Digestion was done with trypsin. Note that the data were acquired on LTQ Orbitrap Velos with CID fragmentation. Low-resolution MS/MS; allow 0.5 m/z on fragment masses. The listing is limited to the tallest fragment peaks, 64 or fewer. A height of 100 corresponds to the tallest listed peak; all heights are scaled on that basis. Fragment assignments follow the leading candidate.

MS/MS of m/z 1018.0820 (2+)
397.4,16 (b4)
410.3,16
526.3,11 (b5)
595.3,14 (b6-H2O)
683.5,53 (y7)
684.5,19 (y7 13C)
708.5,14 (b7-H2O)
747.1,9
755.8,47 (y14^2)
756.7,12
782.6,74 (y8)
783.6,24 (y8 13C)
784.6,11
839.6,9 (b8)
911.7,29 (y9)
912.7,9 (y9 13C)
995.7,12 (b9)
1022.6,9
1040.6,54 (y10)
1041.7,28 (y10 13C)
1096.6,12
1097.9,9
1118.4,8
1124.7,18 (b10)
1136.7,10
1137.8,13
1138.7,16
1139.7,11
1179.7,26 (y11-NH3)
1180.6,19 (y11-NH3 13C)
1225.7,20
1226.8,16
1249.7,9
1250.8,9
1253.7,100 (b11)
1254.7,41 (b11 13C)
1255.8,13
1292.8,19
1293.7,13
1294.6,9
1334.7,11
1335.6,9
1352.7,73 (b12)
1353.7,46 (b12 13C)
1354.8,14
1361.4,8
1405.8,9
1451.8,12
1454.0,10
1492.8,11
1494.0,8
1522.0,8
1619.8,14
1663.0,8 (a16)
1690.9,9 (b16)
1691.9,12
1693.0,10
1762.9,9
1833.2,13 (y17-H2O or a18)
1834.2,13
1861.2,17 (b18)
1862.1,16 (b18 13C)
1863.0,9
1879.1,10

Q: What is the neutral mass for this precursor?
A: The m/z less the proton mass (1.00728), all multiplied by 2, is 2034.149 Da.

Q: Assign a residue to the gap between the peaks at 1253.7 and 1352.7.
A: They sit 99.0 apart, and that matches valine (V) (residue mass 99.1).

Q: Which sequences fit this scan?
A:
1) [Acetyl]-AAVLESLLREEVPVAAAVR, secure

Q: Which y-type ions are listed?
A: y7, y8, y9, y10 and y14.

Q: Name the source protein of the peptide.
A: Codanin 1 (Cdan1, D4A1U4, Rattus norvegicus), residues 2 to 20.

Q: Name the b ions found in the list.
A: b4, b5, b8, b9, b10, b11, b12, b16 and b18.

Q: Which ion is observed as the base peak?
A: The m/z 1253.7 peak is b11, meaning the first 11 residues (AAVLESLLREE), charge 1+.